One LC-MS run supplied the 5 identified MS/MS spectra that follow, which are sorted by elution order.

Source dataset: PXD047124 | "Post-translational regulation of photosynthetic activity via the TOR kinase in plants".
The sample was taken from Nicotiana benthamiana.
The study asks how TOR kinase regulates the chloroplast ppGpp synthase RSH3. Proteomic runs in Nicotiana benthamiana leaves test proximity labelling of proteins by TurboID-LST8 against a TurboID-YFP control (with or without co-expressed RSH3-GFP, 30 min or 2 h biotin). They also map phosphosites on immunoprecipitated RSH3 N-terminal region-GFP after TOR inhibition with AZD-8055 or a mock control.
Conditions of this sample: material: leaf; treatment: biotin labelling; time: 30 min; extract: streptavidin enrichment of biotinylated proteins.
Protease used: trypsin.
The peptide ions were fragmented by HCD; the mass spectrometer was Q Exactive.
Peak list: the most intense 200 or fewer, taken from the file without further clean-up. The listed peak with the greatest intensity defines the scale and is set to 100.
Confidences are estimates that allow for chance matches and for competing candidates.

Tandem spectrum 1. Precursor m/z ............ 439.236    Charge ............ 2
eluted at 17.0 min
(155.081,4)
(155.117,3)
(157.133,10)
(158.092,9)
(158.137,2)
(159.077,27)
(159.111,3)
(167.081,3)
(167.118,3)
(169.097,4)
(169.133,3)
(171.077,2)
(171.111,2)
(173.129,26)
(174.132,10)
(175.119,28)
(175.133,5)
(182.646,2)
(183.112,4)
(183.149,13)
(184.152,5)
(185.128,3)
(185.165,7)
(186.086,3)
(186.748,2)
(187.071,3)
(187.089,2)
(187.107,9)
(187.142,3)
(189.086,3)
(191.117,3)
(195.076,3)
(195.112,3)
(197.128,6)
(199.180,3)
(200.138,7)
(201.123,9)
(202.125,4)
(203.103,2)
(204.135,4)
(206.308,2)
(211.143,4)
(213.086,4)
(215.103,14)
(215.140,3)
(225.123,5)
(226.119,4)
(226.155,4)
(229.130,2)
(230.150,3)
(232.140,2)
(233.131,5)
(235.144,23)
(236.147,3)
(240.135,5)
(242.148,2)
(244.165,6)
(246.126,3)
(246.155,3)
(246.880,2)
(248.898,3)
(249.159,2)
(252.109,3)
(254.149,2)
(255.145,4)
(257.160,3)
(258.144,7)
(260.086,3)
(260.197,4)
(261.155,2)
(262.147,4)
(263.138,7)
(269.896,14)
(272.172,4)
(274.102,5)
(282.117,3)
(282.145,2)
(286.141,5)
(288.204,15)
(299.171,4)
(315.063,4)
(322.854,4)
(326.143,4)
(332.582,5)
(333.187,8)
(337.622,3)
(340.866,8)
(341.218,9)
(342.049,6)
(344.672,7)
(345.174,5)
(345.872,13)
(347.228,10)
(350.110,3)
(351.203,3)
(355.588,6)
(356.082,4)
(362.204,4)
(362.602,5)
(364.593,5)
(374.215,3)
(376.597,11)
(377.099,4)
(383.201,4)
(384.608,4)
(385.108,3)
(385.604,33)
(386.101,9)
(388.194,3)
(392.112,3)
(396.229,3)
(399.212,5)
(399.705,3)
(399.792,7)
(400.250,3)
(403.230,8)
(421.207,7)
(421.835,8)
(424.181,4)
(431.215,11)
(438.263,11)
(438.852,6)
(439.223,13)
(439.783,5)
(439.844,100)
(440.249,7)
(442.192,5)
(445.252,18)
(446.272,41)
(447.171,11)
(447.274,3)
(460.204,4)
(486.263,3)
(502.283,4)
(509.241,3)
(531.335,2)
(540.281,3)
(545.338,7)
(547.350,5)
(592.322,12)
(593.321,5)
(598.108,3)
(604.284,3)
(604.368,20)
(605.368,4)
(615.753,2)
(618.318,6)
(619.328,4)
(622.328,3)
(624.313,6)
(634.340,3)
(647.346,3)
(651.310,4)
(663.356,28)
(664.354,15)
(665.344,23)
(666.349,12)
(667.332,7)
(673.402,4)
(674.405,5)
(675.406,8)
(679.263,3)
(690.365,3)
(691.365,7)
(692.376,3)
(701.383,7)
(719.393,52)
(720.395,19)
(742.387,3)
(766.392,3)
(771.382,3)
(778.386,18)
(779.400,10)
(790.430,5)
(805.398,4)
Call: SADGSLSLK (prob. 99%)
Mods: none; Bonds covered: 6 of 8; Observed mass: 876.457 Da
Identified fragments: b2 at 159.077; y2 at 260.197; b3 at 274.102; y3 at 347.228; y5 at 547.350; y6 at 604.368; y6 M+1 at 605.368; y7-H2O at 701.383; y7 at 719.393; y7 M+1 at 720.395; y8 at 790.430

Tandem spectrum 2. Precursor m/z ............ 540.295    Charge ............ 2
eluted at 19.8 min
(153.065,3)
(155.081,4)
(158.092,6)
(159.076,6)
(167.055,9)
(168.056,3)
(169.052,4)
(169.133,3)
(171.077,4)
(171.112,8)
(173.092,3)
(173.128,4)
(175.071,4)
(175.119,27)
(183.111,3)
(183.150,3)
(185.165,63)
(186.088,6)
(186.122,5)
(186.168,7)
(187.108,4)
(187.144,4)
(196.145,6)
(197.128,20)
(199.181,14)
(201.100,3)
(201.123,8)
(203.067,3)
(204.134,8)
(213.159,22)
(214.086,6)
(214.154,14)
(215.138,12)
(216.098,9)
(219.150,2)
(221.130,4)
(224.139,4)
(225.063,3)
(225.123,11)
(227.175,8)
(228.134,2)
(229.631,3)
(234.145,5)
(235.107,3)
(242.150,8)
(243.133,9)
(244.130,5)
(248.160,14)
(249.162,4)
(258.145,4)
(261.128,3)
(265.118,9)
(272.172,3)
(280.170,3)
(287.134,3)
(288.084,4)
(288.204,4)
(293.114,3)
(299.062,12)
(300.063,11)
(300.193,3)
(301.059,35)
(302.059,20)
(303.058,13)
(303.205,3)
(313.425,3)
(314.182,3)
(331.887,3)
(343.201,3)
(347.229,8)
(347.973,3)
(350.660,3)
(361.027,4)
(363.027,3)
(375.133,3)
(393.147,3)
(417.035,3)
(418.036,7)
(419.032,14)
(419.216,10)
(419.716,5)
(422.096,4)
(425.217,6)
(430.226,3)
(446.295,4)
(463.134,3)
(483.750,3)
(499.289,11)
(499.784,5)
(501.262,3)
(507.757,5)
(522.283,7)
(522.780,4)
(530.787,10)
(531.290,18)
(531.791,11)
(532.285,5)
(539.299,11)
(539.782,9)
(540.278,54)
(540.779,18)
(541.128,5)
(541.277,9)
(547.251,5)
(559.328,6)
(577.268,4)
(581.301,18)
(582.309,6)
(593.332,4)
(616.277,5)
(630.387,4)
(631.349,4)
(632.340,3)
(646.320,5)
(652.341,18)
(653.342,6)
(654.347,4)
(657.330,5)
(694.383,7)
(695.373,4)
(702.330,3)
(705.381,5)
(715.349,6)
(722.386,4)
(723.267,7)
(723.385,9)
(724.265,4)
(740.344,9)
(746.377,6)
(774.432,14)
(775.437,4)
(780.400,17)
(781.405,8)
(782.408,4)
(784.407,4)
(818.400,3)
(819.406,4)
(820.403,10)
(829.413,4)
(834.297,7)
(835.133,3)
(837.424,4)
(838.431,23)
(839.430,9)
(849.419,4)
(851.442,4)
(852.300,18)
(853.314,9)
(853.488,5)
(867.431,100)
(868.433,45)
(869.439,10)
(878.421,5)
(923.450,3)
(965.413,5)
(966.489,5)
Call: LVSGAAGVSYR (prob. 99%)
Mods: none; Bonds covered: 8 of 10; Observed mass: 1078.575 Da
Identified fragments: y1-NH3 at 158.092; y1 at 175.119; a2 at 185.165; a2 M+1 at 186.168; b2 at 213.159; internal SGA at 216.098; internal AGV at 228.134; internal VSG at 244.130; internal SGAA at 287.134; b3 at 300.193; y3 at 425.217; y10^2 at 483.750; b6 at 499.289; prec-H2O^2 at 531.290; prec-H2O^2 M+1 at 531.791; y5 at 581.301; y5 M+1 at 582.309; y6 at 652.341; y6 M+1 at 653.342; y6 M+2 at 654.347; y7-H2O at 705.381; y7 at 723.385; y8 at 780.400; y8 M+1 at 781.405; y8 M+2 at 782.408; y9-H2O at 849.419; y9 at 867.431; y9 M+1 at 868.433; y9 M+2 at 869.439; y10 at 966.489

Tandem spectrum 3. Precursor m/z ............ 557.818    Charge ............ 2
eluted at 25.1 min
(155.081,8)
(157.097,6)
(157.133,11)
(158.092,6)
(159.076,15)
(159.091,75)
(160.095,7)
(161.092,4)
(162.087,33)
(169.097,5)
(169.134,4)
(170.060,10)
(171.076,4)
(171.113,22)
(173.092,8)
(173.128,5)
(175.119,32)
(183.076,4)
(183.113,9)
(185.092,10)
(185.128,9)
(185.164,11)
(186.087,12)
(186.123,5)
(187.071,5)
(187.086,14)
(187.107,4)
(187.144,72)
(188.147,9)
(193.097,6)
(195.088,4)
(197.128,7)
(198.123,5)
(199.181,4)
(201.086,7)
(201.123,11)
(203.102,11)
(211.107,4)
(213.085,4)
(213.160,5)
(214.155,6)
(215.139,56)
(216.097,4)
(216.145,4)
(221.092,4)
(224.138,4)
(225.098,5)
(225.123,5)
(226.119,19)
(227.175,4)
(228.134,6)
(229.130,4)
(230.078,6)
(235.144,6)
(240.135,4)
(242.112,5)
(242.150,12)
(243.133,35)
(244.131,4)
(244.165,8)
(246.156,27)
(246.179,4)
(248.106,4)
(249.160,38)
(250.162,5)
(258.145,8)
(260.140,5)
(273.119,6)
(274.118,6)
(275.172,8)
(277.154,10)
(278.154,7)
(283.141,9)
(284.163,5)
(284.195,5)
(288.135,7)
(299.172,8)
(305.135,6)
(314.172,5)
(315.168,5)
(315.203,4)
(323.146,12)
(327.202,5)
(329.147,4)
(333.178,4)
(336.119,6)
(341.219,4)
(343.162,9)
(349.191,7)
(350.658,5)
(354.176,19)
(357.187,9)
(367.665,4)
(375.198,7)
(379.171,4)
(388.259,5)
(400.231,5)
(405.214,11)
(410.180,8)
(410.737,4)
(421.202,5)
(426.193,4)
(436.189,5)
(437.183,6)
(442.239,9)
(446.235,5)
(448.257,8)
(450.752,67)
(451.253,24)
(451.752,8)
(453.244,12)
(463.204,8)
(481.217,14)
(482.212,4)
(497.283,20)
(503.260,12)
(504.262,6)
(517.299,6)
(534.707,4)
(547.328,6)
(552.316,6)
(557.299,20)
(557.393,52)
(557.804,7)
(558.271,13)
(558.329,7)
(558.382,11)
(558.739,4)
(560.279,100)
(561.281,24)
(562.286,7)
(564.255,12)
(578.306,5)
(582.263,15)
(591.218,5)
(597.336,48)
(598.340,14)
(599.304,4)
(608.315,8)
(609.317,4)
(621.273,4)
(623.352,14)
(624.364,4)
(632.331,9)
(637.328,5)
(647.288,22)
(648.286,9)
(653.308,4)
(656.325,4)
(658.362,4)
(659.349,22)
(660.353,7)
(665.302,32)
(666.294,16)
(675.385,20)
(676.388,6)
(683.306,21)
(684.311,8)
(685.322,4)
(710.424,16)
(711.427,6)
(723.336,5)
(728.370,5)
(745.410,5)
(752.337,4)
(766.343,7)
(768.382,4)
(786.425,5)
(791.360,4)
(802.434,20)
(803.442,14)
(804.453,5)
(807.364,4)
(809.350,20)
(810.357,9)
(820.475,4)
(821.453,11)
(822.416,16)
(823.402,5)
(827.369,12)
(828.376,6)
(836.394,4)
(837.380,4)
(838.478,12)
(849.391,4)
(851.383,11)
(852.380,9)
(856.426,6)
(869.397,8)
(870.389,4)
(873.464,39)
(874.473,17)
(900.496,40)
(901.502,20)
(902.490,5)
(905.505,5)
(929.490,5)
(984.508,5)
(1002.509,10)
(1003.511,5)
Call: TLPQQVVAMK (prob. 99%)
Mods: none; Bonds covered: 6 of 9; Observed mass: 1113.621 Da
Identified fragments: a2 at 187.144; a2 M+1 at 188.147; b2-H2O at 197.128; b2 at 215.139; b2 M+1 at 216.145; y2-H2O at 260.140; y2 at 278.154; a3 at 284.195; y3 at 349.191; y8-NH3^2 at 442.239; y4 at 448.257; y8^2 at 450.752; y8^2 M+1 at 451.253; y8^2 M+2 at 451.752; y5 at 547.328; y6-NH3 at 658.362; y6 at 675.385; y6 M+1 at 676.388; y7-NH3 at 786.425; y8 at 900.496; y8 M+1 at 901.502

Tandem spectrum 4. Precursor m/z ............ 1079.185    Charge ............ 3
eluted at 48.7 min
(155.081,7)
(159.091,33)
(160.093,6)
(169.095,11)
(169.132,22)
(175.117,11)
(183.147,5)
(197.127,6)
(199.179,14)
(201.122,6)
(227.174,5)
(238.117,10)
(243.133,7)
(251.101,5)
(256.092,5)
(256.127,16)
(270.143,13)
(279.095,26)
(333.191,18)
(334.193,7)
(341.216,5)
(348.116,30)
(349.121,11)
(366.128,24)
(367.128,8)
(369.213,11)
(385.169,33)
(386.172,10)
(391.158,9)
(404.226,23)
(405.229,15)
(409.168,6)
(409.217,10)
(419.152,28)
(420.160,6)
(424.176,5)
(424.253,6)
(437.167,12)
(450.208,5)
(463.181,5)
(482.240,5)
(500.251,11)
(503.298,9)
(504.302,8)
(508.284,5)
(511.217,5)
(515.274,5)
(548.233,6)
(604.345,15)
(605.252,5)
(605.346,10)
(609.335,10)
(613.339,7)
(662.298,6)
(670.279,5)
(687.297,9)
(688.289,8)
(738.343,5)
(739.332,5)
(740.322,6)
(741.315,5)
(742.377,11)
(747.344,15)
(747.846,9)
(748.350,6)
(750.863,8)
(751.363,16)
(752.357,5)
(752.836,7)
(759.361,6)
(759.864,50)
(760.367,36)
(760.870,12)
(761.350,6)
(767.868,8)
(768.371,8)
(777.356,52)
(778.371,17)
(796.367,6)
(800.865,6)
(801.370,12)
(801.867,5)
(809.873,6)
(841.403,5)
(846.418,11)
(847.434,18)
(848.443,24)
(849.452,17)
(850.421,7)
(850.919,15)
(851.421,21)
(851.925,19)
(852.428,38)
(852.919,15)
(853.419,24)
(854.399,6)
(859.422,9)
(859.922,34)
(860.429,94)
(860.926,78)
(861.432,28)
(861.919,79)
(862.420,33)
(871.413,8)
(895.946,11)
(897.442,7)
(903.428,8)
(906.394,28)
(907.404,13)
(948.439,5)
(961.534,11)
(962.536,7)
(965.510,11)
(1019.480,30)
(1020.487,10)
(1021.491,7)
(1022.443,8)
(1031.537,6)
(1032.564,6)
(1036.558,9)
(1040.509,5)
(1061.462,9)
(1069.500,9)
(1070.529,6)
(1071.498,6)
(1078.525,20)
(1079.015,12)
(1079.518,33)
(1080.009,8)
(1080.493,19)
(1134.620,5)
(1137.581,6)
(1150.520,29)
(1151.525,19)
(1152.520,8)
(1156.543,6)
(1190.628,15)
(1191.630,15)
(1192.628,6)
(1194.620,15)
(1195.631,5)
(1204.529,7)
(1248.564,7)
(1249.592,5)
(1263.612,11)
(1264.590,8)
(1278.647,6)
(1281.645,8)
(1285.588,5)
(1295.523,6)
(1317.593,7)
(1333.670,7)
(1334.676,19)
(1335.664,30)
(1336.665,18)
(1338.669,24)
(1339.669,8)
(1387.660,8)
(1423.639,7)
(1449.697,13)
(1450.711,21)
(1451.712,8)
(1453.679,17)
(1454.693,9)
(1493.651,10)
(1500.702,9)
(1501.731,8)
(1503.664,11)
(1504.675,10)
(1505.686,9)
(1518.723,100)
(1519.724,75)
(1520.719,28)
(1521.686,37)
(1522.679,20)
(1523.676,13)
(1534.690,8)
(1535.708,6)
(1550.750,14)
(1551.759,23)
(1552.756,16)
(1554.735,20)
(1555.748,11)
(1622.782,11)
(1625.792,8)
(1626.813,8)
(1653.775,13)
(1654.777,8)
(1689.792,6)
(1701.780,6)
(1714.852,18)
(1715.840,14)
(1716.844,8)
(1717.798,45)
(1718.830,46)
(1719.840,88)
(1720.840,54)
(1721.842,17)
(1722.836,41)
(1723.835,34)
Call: LIDYGFHGPTM(ox)SWPVPGTLMIEPTESESK (prob. 90%)
Mods: oxidation on M11; Bonds covered: 13 of 28; Observed mass: 3234.533 Da
Identified fragments: immonium W at 159.091; immonium W M+1 at 160.093; a2 at 199.179; b2 at 227.174; internal GPT-H2O at 238.117; internal GPT at 256.127; internal PGTL at 369.213; y4 at 450.208; internal PGTLM at 500.251; y6-H2O at 662.298; y14-H2O^2 at 750.863; y14-NH3^2 at 751.363; y7-H2O at 759.361; y14^2 at 759.864; y14^2 M+1 at 760.367; y14^2 M+2 at 760.870; b13^2 at 761.350; y7 at 777.356; b14-H2O^2 at 800.865; b14^2 at 809.873; b7 at 846.418; b8 at 903.428; y8 at 906.394; y8 M+1 at 907.404; y9 at 1019.480; y9 M+1 at 1020.487; y9 M+2 at 1021.491; y10 at 1150.520; y10 M+1 at 1151.525; y10 M+2 at 1152.520; b21-H2O^2 at 1156.543; b11 at 1248.564; y11 at 1263.612; b12-H2O at 1317.593; y14-H2O at 1500.702; b13-H2O at 1503.664; b13-H2O M+1 at 1504.675; b13-H2O M+2 at 1505.686; y14 at 1518.723; y14 M+1 at 1519.724; y14 M+2 at 1520.719; b13 at 1521.686; b13 M+1 at 1522.679; b13 M+2 at 1523.676; b14-CH4SO at 1554.735; b14-CH4SO M+1 at 1555.748; a15 at 1689.792; y16 at 1714.852; b15 at 1717.798

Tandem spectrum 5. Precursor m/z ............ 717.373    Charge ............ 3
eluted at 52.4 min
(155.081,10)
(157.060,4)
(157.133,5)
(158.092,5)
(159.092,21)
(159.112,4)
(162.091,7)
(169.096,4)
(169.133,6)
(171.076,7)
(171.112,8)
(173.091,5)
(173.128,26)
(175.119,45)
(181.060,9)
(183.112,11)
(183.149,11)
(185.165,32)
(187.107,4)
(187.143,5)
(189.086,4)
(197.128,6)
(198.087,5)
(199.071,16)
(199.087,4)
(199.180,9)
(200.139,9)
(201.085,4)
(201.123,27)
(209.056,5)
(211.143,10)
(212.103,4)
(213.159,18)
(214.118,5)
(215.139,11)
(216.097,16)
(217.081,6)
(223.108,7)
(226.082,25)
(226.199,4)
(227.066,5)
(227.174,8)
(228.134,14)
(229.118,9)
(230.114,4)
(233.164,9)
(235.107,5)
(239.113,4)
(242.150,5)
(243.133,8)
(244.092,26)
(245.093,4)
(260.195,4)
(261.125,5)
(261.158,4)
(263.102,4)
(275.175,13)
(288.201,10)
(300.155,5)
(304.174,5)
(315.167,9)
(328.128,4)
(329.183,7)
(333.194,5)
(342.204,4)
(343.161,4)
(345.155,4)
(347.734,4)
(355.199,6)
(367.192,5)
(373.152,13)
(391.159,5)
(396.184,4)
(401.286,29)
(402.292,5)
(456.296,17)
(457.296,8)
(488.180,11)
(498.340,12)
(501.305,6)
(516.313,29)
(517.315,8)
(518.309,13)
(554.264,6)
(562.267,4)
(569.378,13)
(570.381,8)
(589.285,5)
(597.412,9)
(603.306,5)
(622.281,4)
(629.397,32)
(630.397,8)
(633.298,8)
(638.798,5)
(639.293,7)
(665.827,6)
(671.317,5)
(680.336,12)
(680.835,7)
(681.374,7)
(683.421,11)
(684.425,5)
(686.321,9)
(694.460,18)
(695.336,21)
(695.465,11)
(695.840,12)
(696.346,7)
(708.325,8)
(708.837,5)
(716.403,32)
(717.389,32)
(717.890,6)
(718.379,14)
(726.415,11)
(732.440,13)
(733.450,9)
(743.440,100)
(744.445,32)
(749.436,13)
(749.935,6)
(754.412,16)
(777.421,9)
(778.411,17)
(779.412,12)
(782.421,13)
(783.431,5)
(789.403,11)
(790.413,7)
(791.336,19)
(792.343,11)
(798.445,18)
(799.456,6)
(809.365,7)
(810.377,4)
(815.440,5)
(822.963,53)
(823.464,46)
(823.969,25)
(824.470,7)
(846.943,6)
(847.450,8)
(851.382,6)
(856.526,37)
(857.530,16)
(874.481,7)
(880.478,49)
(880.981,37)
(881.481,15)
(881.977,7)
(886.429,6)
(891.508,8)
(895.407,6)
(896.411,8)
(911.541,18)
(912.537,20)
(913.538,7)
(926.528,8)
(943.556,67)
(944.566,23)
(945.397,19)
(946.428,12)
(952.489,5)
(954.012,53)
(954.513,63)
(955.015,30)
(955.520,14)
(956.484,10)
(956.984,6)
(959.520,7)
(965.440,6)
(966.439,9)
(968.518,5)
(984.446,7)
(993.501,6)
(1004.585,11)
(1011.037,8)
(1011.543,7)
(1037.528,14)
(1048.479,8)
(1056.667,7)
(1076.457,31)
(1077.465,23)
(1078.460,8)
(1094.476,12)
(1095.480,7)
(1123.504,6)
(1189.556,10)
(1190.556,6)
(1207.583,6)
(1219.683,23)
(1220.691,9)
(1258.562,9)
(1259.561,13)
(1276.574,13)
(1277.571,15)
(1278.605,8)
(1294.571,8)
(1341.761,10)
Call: ENFDFRPGMISINLDLLR (prob. 99%)
Mods: none; Bonds covered: 15 of 17; Observed mass: 2149.097 Da
Identified fragments: internal PG at 155.081; y1-NH3 at 158.092; internal IS-CO at 173.128; y1 at 175.119; internal IS-H2O at 183.112; internal LL-CO at 199.180; internal IN-CO at 200.139; internal IS at 201.123; a2 at 216.097; b2-H2O at 226.082; b2-NH3 at 227.066; internal LL at 227.174; internal IN at 228.134; internal LD at 229.118; internal FD-CO at 235.107; b2 at 244.092; b2 M+1 at 245.093; internal FD at 263.102; y2 at 288.201; internal FR at 304.174; internal SIN at 315.167; internal LDL at 342.204; internal NLD at 343.161; b3-H2O at 373.152; b3 at 391.159; y3 at 401.286; y3 M+1 at 402.292; b4-H2O at 488.180; y4 at 516.313; y4 M+1 at 517.315; y5 at 629.397; y5 M+1 at 630.397; b11-H2O^2 at 638.798; b11-NH3^2 at 639.293; b12-H2O^2 at 695.336; b12-H2O^2 M+1 at 695.840; b12-H2O^2 M+2 at 696.346; y6-NH3 at 726.415; y6 at 743.440; y6 M+1 at 744.445; y13^2 at 749.436; y13^2 M+1 at 749.935; b6-H2O at 791.336; b6-H2O M+1 at 792.343; b6 at 809.365; y14^2 at 822.963; y14^2 M+1 at 823.464; y14^2 M+2 at 823.969; y14^2 M+3 at 824.470; y7 at 856.526; y7 M+1 at 857.530; y15^2 at 880.478; y15^2 M+1 at 880.981; y15^2 M+2 at 881.481; y15^2 M+3 at 881.977; y8-NH3 at 926.528; y8 at 943.556; y8 M+1 at 944.566; y16^2 at 954.012; y16^2 M+1 at 954.513; y16^2 M+2 at 955.015; y16^2 M+3 at 955.520; y17^2 at 1011.037; y17^2 M+1 at 1011.543; b9-H2O at 1076.457; b9-H2O M+1 at 1077.465; b9-H2O M+2 at 1078.460; b9 at 1094.476; b9 M+1 at 1095.480; b10-H2O at 1189.556; b10-H2O M+1 at 1190.556; b11-H2O at 1276.574; b11-NH3 at 1277.571; b11 at 1294.571; y12 at 1341.761